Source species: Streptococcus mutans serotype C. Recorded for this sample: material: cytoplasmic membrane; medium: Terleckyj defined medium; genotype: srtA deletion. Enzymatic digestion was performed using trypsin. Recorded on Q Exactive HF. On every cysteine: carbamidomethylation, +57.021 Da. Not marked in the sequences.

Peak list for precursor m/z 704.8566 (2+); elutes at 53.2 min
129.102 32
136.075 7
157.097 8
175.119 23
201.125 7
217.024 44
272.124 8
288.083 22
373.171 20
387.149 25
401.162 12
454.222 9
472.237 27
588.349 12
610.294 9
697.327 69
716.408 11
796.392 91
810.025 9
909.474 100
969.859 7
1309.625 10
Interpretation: VGDDIIVSSYGQR 99%
Modified residues: none; Chemical formula: C60H97N17O22; Precursor error: -0.5 ppm; Bond coverage: 9 of 12; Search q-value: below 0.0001; Measured neutral mass: 1407.699 Da; Residues the ladder does not order: S9-Q12
Interpreted peaks: 175.119 is y1, 610.294 is y5, 697.327 is y6, 796.392 is y7, 909.474 is y8, 1309.625 is y12, 157.097 is b2, 272.124 is b3, 387.149 is b4, 129.102 is a2, 288.083 is int GDD, 401.162 is int GDDI, 136.075 is imm. Y